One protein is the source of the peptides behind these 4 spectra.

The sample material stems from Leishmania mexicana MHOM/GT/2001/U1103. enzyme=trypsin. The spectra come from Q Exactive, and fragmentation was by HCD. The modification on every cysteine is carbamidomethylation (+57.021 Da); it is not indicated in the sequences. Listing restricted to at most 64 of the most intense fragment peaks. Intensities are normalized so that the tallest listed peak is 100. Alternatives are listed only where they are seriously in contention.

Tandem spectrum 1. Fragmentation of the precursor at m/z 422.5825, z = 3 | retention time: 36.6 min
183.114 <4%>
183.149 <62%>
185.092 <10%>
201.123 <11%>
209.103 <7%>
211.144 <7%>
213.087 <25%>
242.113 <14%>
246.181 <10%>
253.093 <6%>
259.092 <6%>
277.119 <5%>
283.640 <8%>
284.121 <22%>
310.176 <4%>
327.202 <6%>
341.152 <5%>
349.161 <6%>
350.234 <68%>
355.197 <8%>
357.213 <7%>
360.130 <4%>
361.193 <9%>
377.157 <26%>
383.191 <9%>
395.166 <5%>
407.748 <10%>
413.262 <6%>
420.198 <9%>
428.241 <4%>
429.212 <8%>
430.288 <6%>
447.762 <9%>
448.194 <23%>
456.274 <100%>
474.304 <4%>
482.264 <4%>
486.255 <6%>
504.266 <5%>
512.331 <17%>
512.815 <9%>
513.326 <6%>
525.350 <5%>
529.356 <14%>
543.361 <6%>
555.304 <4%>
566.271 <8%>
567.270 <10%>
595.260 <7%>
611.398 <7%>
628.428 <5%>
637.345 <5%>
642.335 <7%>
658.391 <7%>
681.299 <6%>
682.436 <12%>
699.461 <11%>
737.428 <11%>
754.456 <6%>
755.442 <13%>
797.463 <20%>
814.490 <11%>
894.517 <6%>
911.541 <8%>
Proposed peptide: SGPIPDAVVVRR
How sure: 99%
Other contenders: none
Assignments:
456.274  y8 2+
350.234  y6 2+
183.149  int. PI-CO
213.087  int. PD
284.121  int. PDA
797.463  y7-NH3
512.331  y4-NH3
242.113  b3
529.356  y4
682.436  y6-NH3
699.461  y6
814.490  y7
185.092  int. PD-CO
407.748  y7 2+
512.815  y9 2+
447.762  y8-NH3 2+
383.191  int. PDAV
355.197  b4
911.541  y8
611.398  y5-NH3
211.144  int. PI
413.262  y3-NH3
327.202  a4
430.288  y3
894.517  y8-NH3
628.428  y5
482.264  int. PDAVV

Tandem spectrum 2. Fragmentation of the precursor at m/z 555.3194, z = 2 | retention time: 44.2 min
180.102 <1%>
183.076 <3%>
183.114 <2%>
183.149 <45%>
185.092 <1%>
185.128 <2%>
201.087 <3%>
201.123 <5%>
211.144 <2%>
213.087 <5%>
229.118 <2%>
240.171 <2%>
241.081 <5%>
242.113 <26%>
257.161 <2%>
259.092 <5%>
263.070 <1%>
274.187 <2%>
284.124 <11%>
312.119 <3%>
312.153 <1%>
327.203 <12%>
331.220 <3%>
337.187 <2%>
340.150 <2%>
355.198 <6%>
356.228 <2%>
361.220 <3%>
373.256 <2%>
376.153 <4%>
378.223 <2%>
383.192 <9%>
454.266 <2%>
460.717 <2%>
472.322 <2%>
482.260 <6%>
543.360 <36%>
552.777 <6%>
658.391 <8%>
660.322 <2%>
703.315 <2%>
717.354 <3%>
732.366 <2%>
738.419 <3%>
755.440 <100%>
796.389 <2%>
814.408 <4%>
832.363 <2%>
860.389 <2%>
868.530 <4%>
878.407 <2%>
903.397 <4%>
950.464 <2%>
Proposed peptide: SGPIPDAVVVR
How sure: 99%
Other contenders: none
Assignments:
755.440  y7
183.149  int. PI-CO
543.360  y5
242.113  b3
327.203  a4
284.124  int. PDA
383.192  int. PDAV
658.391  y6
482.260  int. PDAVV
355.198  b4
213.087  int. PD
868.530  y8
738.419  y7-NH3
257.161  y2-NH3
356.228  y3-NH3
211.144  int. PI
472.322  y4
274.187  y2
373.256  y3
378.223  y7 2+
337.187  b4-H2O
185.092  int. PD-CO

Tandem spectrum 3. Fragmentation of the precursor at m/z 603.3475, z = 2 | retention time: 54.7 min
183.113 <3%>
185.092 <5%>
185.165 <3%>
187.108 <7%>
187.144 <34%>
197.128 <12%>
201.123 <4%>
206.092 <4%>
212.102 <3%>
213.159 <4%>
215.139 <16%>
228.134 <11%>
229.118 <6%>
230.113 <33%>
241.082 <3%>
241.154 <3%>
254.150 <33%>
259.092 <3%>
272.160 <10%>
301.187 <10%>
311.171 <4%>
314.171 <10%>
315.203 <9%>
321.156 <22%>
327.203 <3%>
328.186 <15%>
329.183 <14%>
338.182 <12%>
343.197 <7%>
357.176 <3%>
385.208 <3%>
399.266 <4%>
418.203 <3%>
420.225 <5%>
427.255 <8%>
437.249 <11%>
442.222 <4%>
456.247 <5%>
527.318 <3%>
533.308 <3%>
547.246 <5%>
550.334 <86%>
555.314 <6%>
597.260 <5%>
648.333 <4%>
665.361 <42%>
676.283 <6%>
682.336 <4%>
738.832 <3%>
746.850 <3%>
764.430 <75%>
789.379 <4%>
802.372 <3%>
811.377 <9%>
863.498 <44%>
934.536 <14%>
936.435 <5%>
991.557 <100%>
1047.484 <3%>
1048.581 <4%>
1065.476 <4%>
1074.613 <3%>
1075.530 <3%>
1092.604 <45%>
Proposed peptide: ITGAVVDLVYR
How sure: 99%
Other contenders: none
Assignments:
991.557  y9
550.334  y4
764.430  y6
1092.604  y10
863.498  y7
665.361  y5
187.144  a2
230.113  int. TGA
254.150  b3-H2O
321.156  y2-NH3
215.139  b2
328.186  int. VDL
329.183  int. TGAV
934.536  y8
197.128  b2-H2O
338.182  y2
228.134  int. GAV
437.249  y3
272.160  b3
314.171  int. VVD
315.203  a4
427.255  int. VVDL
343.197  b4
229.118  int. DL
420.225  y3-NH3
213.159  int. LV
201.123  int. DL-CO
648.333  y5-NH3
185.165  int. LV-CO
533.308  y4-NH3
385.208  int. AVVD
212.102  int. TGA-H2O
327.203  int. GAVV

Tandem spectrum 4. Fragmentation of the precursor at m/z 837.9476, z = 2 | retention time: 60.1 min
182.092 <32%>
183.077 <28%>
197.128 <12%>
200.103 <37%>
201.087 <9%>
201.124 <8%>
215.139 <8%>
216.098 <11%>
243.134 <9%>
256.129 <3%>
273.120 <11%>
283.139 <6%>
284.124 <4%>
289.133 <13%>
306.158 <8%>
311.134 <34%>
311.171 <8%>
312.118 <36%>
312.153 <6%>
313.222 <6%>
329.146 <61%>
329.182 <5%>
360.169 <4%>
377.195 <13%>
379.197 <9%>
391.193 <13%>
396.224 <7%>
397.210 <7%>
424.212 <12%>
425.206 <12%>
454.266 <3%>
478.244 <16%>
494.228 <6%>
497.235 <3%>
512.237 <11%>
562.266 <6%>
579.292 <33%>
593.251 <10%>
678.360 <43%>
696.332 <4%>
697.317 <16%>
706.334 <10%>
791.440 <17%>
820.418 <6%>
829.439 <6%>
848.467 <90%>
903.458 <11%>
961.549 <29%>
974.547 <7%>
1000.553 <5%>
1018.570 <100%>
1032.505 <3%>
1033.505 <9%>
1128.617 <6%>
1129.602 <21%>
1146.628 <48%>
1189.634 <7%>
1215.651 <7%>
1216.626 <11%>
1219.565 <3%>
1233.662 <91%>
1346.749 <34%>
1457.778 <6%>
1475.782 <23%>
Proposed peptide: QAELSQGLGIVTTAMR
How sure: 99%
Other contenders: none
Assignments:
1018.570  y10
1233.662  y12
848.467  y8
329.146  b3
1146.628  y11
678.360  y6
200.103  b2
312.118  b3-NH3
1346.749  y13
311.134  b3-H2O
579.292  y5
182.092  b2-H2O
961.549  y9
183.077  b2-NH3
1475.782  y14
1129.602  y11-NH3
791.440  y7
478.244  y4
697.317  b7-NH3
289.133  y2-NH3
377.195  y3
425.206  b4-NH3
512.237  b5-NH3
1216.626  y12-NH3
273.120  int. SQG
216.098  int. SQ
201.087  int. AE
243.134  int. EL
306.158  y2
311.171  int. LSQ-H2O
201.124  int. LS
215.139  int. EL-CO
1215.651  y12-H2O
562.266  y5-NH3
1128.617  y11-H2O
1457.778  y14-H2O
829.439  parent-NH3 2+
1000.553  y10-H2O
329.182  int. LSQ
360.169  y3-NH3
696.332  b7-H2O

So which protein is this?
Uncharacterized protein (LMXM_18_1625, E9ARU7).

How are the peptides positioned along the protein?
SGPIPDAVVVR (46-56), SGPIPDAVVVRR (46-57), ITGAVVDLVYR (65-75), QAELSQGLGIVTTAMR (114-129).

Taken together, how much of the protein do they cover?
39 of 225 residues covered (17%).